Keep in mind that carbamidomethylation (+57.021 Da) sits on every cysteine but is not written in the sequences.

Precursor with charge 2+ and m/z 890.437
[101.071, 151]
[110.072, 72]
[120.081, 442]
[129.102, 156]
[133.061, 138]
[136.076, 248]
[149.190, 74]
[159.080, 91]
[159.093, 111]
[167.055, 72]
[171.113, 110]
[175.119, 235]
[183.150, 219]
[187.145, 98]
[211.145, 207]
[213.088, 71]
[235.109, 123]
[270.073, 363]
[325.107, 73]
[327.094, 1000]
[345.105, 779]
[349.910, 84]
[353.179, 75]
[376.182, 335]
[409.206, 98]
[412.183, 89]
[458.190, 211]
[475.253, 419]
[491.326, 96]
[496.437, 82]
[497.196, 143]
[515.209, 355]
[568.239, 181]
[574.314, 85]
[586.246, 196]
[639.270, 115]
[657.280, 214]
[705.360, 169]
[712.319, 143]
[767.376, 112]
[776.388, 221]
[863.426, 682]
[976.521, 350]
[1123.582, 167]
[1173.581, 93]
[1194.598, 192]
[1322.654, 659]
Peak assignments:
120.08  immonium F
129.10  y1-H2O+
171.11  int GI
270.07  b3-H2O+
327.09  b4-H2O+
345.11  b4+
376.18  y3+
458.19  b5+
475.25  y4+
497.20  b6-H2O+
515.21  b6+
568.24  b7-H2O+
574.31  y5+
586.25  b7+
639.27  b8-H2O+
657.28  b8+
705.36  y6+
776.39  y7+
863.43  y8+
976.52  y9+
1123.58  y10+
1194.60  y11+
1322.65  y13+
Sequence: [+27.9949]-DGSGIGAAFISAMVVNDK [0.70] or DGS[+27.9949]GIGAAFISAMVVNDK [0.15]
The doubt is over which residue is modified.
From protein: Phosphotransferase (Tb10.70.5820, Q38C42)
Measured neutral mass: 1778.859 Da

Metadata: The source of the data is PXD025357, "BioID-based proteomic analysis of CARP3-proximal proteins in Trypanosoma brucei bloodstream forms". organism=Trypanosoma brucei. BioID streptavidin enrichment; short SDS-PAGE single band, reduction, alkylation, in-gel trypsin digest; nanoLC C18 108 min gradient on Q Exactive, positive mode, top-12 data-dependent HCD. Sample details: material: cells; time: bloodstream form. The digest was prepared with trypsin. Data were collected on Q Exactive. Fragment m/z values are singly charged equivalents where a charge could be assigned, and as recorded otherwise.